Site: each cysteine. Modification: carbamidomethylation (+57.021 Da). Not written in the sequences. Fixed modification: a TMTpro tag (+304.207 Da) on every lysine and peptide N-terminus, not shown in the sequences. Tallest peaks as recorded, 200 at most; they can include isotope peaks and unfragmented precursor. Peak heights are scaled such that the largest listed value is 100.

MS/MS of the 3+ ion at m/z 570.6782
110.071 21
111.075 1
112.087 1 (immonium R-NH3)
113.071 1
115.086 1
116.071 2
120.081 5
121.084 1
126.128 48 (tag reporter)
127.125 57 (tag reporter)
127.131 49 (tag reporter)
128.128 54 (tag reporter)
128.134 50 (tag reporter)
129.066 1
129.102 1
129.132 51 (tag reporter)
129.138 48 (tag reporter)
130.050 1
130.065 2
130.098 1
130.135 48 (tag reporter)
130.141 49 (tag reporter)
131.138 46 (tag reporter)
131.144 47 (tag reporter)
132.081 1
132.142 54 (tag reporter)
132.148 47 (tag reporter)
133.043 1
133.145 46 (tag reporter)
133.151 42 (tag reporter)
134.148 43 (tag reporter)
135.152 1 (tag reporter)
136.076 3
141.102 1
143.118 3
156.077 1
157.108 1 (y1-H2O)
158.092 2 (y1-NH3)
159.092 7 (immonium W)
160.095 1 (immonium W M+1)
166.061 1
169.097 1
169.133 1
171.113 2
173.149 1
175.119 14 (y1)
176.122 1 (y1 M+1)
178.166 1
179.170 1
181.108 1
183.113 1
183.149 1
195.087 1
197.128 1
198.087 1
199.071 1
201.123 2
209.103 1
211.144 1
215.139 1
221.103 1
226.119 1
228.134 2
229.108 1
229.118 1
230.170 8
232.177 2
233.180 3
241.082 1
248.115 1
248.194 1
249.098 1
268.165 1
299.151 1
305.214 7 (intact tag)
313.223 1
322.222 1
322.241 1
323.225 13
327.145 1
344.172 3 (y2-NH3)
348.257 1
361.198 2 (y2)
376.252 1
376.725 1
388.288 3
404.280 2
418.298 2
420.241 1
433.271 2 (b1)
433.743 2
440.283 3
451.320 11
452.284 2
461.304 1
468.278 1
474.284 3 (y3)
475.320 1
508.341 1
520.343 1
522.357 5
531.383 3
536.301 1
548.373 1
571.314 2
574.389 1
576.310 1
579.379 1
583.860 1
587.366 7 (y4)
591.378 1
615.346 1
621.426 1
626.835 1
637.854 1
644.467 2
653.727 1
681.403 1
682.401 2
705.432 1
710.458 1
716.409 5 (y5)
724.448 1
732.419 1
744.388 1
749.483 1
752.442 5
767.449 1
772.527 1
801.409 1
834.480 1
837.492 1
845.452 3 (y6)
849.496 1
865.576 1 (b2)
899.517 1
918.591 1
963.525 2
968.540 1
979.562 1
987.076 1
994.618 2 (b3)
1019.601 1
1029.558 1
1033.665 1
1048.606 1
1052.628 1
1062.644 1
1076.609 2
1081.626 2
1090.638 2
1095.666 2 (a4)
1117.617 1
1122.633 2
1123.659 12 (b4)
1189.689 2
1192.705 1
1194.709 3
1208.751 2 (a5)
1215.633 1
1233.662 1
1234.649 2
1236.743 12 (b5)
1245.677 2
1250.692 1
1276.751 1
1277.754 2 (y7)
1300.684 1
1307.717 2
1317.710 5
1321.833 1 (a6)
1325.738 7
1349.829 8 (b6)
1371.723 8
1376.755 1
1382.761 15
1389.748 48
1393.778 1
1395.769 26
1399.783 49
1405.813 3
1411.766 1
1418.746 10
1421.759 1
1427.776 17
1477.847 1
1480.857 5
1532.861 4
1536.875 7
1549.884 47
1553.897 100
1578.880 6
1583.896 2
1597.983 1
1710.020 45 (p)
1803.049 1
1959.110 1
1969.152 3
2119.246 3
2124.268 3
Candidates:
1. QKEELLWR [0.90]
PTMs: only the fixed ones
Molecular formula: C66[13C]14H130N16[15N]4O20
Theoretical neutral mass: 1709.0121 Da
Bond coverage: 7 of 7
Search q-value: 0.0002

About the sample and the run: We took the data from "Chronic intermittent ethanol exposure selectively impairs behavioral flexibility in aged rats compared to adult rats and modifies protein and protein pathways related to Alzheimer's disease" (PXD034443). This one is from Rattus norvegicus. Experimental condition: material: hippocampus; time: young adult (8 weeks old at start); tmt mix: ethanol gavage and water gavage rats; fraction: 7. The proteins underwent trypsin digestion. The spectra were recorded on Q Exactive HF.